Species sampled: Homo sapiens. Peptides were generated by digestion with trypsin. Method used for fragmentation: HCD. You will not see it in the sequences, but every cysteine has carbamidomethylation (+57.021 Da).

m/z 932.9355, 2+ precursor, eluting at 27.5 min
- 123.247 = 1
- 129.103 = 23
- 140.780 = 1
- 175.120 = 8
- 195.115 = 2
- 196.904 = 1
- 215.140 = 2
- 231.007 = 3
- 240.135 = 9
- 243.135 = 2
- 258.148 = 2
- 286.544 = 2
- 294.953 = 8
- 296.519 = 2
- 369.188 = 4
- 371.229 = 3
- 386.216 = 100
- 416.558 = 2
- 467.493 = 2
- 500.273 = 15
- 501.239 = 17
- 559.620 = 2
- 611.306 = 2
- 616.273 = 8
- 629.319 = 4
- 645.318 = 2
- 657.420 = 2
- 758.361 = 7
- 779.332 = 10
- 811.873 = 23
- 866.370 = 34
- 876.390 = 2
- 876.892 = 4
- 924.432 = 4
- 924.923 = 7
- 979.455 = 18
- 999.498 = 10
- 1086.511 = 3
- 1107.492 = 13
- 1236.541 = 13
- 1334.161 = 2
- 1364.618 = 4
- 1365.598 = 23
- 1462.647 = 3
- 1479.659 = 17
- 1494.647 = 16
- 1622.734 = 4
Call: IEKEEEQLSYDDPNR, probability 99%
Chemical formula: C78H121N21O32
Matched intensity: 86%
Bonds covered: 13 of 14
Protein's organism: Homo sapiens
Order not fixed by the main ion series: P13-N14
Peak labels:
- 175.120: y1+
- 215.140: a2+
- 240.135: internal-EK-H2O
- 243.135: b2+
- 258.148: internal-EK
- 369.188: y3-NH3+
- 371.229: b3+
- 386.216: y3+
- 500.273: b4+
- 501.239: y4+
- 611.306: b5-H2O+
- 616.273: y5+
- 629.319: b5+
- 758.361: b6+
- 779.332: y6+
- 811.873: y13++
- 866.370: y7+
- 876.390: y14++
- 876.892: y14++ isotope
- 924.432: parent-NH3++
- 979.455: y8+
- 999.498: b8+
- 1107.492: y9+
- 1236.541: y10+
- 1364.618: b11+
- 1365.598: y11+
- 1462.647: b12-NH3+
- 1479.659: b12+
- 1494.647: y12+
- 1622.734: y13+